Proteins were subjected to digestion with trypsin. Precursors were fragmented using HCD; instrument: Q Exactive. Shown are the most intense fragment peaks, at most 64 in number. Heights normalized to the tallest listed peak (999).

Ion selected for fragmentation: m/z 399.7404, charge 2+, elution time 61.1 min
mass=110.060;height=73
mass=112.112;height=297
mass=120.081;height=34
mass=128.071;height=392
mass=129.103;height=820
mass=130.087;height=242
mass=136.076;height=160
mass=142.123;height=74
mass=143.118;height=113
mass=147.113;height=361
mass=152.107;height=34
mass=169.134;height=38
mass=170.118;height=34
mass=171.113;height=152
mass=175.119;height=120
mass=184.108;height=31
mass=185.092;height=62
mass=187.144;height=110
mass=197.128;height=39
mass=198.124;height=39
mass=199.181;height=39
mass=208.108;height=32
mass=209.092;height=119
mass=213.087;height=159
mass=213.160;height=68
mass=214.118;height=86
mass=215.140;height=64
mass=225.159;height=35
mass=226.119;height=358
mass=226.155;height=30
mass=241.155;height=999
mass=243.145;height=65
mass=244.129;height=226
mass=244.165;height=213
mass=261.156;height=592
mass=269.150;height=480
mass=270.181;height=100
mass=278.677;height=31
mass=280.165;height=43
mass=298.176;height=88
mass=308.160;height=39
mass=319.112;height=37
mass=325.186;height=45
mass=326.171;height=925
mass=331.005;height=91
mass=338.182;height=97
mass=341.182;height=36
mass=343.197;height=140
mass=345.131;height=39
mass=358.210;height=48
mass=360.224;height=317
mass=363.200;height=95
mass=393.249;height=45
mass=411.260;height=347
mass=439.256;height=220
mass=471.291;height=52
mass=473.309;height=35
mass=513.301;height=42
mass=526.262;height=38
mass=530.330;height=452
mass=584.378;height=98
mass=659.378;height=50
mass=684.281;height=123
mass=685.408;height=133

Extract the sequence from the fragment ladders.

The precursor at m/z 399.7404 with charge 2+ has a neutral mass of 797.466 Da.

The y series is read from the C-terminus and starts from water plus a proton (19.018):
y1 147.113: +128.095 = K
y2 261.156: +114.043 = N
y3 360.224: +99.068 = V
y4 473.309: +113.085 = L/I
y5 530.330: +57.021 = G
y6 659.378: +129.048 = E
Gap from the last y ion to MH+: 139.10 = L/I with the terminal +26.02

Take a proton (1.007) as the start and read the b series from the N-terminus:
b 269.150: +268.143 = a stretch that the mass alone does not identify
b 326.171: +57.021 = G
b 439.256: +113.085 = L/I
(MH+ - H2O) less the final b ion: 341.21 = a stretch that the mass alone does not identify

Assigned peptide (+26.02)-LEGIVNK, theoretical mass 797.465 Da. Caveat: nothing in these steps tells L from I.

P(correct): 90%
Fragment annotation:
m/z 112.112: a1
m/z 129.103: y1-H2O
m/z 130.087: y1-NH3
m/z 143.118: GI-CO internal
m/z 147.113: y1
m/z 171.113: GI internal
m/z 213.160: IV internal
m/z 214.118: VN internal
m/z 241.155: a2
m/z 243.145: y2-H2O
m/z 244.129: y2-NH3
m/z 261.156: y2
m/z 269.150: b2
m/z 270.181: GIV internal
m/z 298.176: a3
m/z 308.160: b3-H2O
m/z 326.171: b3
m/z 343.197: y3-NH3
m/z 360.224: y3
m/z 411.260: a4
m/z 439.256: b4
m/z 473.309: y4
m/z 513.301: y5-NH3
m/z 530.330: y5
m/z 659.378: y6